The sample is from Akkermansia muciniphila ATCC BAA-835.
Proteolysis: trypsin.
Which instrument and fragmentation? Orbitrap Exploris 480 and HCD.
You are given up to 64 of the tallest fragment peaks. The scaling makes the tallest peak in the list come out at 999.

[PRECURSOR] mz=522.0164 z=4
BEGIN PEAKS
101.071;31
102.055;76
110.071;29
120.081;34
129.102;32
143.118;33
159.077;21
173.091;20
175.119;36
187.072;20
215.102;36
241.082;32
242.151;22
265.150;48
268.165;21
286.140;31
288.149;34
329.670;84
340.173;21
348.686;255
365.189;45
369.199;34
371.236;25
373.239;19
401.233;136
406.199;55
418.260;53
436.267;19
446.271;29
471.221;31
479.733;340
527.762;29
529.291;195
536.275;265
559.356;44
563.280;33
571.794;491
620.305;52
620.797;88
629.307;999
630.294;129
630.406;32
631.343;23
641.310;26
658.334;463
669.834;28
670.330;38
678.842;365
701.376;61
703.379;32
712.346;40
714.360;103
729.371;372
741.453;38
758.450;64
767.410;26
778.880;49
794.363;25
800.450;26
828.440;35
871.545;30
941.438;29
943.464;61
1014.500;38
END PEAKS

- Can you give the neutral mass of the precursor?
  2084.036 Da, obtained as 4 × (m/z − 1.00728).

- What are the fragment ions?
  175.119: y_1 +R
369.199: y_3 +HG
348.686: y_6(2+) +NGR
406.199: y_7(2+) +D
479.733: y_8(2+) +F
536.275: y_9(2+) +L
571.794: y_10(2+) +A
629.307: y_11(2+) +D
678.842: y_12(2+) +V
714.360: y_13(2+) +A
778.880: y_14(2+) +E
288.149: b_2 +RM
401.233: b_3 +L
529.291: b_4 +Q
265.150: b_4(2+)
658.334: b_5 +E
329.670: b_5(2+)
729.371: b_6 +A
365.189: b_6(2+)
828.440: b_7 +V
943.464: b_8 +D
1014.500: b_9 +A
340.173: y_6-NH3(2+)
794.363: y_7-NH3
941.438: y_8-NH3
471.221: y_8-NH3(2+)
527.762: y_9-NH3(2+)
563.280: y_10-NH3(2+)
620.305: y_11-H2O(2+)
620.797: y_11-NH3(2+)
669.834: y_12-H2O(2+)
670.330: y_12-NH3(2+)
641.310: b_5-NH3
712.346: b_6-NH3
373.239: a_3
701.376: a_6
159.077: internal DA-CO
187.072: internal DA
215.102: internal VD
242.151: internal LQ
286.140: internal AVD
101.071: immonium Q
102.055: immonium E
110.071: immonium H
120.081: immonium F

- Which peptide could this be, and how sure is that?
  RMLQEAVDALFDNGRHGR
Confidence in the match: 0.99
Lower-ranked matches: none in contention